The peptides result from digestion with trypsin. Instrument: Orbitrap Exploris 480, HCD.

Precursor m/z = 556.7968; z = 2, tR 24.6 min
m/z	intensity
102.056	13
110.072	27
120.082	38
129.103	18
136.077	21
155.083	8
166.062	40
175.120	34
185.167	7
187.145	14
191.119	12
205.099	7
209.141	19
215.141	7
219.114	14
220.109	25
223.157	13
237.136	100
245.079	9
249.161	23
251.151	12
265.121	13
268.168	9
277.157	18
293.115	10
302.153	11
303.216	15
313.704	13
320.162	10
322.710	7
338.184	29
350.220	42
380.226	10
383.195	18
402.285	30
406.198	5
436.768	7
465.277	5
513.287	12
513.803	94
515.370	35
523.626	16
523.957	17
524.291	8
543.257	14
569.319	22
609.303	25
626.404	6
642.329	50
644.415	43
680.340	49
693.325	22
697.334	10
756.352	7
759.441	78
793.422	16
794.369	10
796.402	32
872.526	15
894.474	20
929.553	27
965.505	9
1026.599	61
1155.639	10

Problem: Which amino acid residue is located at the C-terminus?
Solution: Arginine, i.e. R.

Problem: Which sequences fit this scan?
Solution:
- FATIAGVDYR 99%

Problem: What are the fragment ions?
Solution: y6 = 680.340 | immonium F = 120.082 | y1 = 175.120 | y2 = 338.184 | y5 = 609.303 | immonium Y = 136.077 | y8 = 894.474 | y7 = 793.422 | b2 = 219.114 | a2 = 191.119 | b3-H2O = 302.153 | b3 = 320.162 | y9 = 965.505
Likely also present: VHIYEPGLDELVKR, charge 3, m/z 556.65; its peaks: b2 = 237.136 | y2 = 303.216 | b3 = 350.220 | y3 = 402.285 | b4 = 513.287 | y4 = 515.370 | b5 = 642.329 | y5 = 644.415 | y6 = 759.441 | b7 = 796.402 | y7 = 872.526 | y9 = 1026.599 | y10 = 1155.639